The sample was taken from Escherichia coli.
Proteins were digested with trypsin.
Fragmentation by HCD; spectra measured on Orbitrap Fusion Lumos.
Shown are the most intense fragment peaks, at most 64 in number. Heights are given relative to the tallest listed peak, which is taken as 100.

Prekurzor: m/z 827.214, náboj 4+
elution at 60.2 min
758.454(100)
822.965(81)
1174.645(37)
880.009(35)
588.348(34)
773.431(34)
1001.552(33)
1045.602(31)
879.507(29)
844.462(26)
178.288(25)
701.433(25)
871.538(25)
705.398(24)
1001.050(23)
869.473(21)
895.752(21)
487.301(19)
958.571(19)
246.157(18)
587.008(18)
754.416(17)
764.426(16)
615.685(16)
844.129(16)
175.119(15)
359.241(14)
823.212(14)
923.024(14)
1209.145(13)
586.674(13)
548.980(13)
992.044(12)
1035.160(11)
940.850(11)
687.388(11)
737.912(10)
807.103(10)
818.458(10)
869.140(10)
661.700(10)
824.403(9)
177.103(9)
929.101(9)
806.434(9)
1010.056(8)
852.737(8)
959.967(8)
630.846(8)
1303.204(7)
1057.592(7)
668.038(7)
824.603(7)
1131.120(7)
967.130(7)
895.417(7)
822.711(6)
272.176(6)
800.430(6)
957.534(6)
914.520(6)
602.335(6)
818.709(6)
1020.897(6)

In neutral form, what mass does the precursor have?
The calculation (m/z − 1.00728) × 4 returns 3304.827 Da.

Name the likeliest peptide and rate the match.
VREQVQAAHALGLTAVISSSIESSLGLTQLAR
Assignment confidence: 99%

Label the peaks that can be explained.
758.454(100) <y(7)>
822.965(81) <b(16)^2+>
1174.645(37) <y(11)>
880.009(35) <b(17)^2+ isotope>
588.348(34) <y(5)>
773.431(34) <b(15)^2+>
1001.552(33) <b(20)-NH3^2+>
1045.602(31) <y(10)>
879.507(29) <b(17)^2+>
844.462(26) <unassigned>
178.288(25) <unassigned>
701.433(25) <y(6)>
871.538(25) <y(8)>
705.398(24) <unassigned>
1001.050(23) <b(20)-H2O^2+>
869.473(21) <b(26)^3+ isotope>
895.752(21) <unassigned>
487.301(19) <y(4)>
958.571(19) <y(9)>
246.157(18) <y(2)>
587.008(18) <b(17)^3+ isotope>
754.416(17) <b(22)^3+>
764.426(16) <b(15)-H2O^2+>
615.685(16) <b(18)^3+>
844.129(16) <unassigned>
175.119(15) <y(1)>
359.241(14) <y(3)>
823.212(14) <unassigned>
923.024(14) <b(18)^2+>
1209.145(13) <b(24)-H2O^2+>
586.674(13) <b(17)^3+>
548.980(13) <b(16)^3+>
992.044(12) <unassigned>
1035.160(11) <unassigned>
940.850(11) <unassigned>
687.388(11) <b(13)^2+>
737.912(10) <b(14)^2+>
807.103(10) <unassigned>
818.458(10) <unassigned>
869.140(10) <b(26)^3+>
661.700(10) <unassigned>
824.403(9) <unassigned>
177.103(9) <unassigned>
929.101(9) <unassigned>
806.434(9) <unassigned>
1010.056(8) <b(20)^2+>
852.737(8) <unassigned>
959.967(8) <unassigned>
630.846(8) <b(12)^2+>
1303.204(7) <b(26)^2+>
1057.592(7) <b(21)-H2O^2+>
668.038(7) <unassigned>
824.603(7) <unassigned>
1131.120(7) <b(22)^2+>
967.130(7) <unassigned>
895.417(7) <unassigned>
822.711(6) <p-H2O^4+>
272.176(6) <unassigned>
800.430(6) <unassigned>
957.534(6) <b(19)-H2O^2+>
914.520(6) <unassigned>
602.335(6) <b(11)^2+>
818.709(6) <unassigned>
1020.897(6) <b(30)^3+>